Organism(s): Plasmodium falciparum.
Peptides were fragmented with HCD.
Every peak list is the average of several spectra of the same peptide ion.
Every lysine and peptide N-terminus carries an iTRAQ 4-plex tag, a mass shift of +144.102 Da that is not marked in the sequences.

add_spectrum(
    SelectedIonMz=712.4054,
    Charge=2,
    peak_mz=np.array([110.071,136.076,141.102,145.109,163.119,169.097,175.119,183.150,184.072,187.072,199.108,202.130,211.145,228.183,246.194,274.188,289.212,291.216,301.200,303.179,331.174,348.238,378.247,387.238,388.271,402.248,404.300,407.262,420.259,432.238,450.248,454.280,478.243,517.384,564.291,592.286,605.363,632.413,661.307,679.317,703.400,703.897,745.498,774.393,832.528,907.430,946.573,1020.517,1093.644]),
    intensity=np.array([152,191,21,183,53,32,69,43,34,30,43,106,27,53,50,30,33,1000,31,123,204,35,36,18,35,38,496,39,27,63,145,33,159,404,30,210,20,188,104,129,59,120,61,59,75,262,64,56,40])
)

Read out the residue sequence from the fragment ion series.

The uncharged mass of the precursor at m/z 712.4054 (2+) is 1422.796 Da.

We read the y series from the C-terminus, starting from water plus a proton (19.018):
y1 291.216: +272.198 = K(+144.10)
y2 404.300: +113.084 = L/I
y3 517.384: +113.084 = L/I
y4 632.413: +115.029 = D
y5 745.498: +113.085 = L/I
y6 832.528: +87.030 = S
y7 946.573: +114.045 = N
y8 1093.644: +147.071 = F
Gap from the last y ion to MH+: 330.16 = possibly A + D, or E + G, after taking off the terminal +144.10 (order not shown)

b-ion ladder, read starting at the N-terminus, from a single proton (1.007):
b1 202.130: +201.123 = G with the terminal +144.10
b2 331.174: +129.044 = E
b3 478.243: +147.069 = F
b4 592.286: +114.043 = N
b5 679.317: +87.031 = S
b7 907.430: +228.113 = possibly D + L/I, or E + V, or M + P (order not shown)
b8 1020.517: +113.087 = L/I
The whole peptide (MH+ - H2O) lies 385.28 above the last b ion, matching possibly K(+144.10) + L/I (order not shown)

The match is GEFNSIDILK (calculated mass 1422.796 Da). The masses do not tell L from I, so that choice is not read from the ladders.

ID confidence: secure
Marked peaks: intact tag (145.109), b1 (202.130), y1-NH3 (274.188), y1 (291.216), a2 (303.179), b2 (331.174), y2 (404.300), a3 (450.248), b3 (478.243), y3 (517.384), a4 (564.291), b4 (592.286), y4 (632.413), b5-H2O (661.307), b5 (679.317), precursor-H2O^2 (703.400), precursor-NH3^2 (703.897), y5 (745.498), b6-H2O (774.393), y6 (832.528), b7 (907.430), y7 (946.573), b8 (1020.517), y8 (1093.644)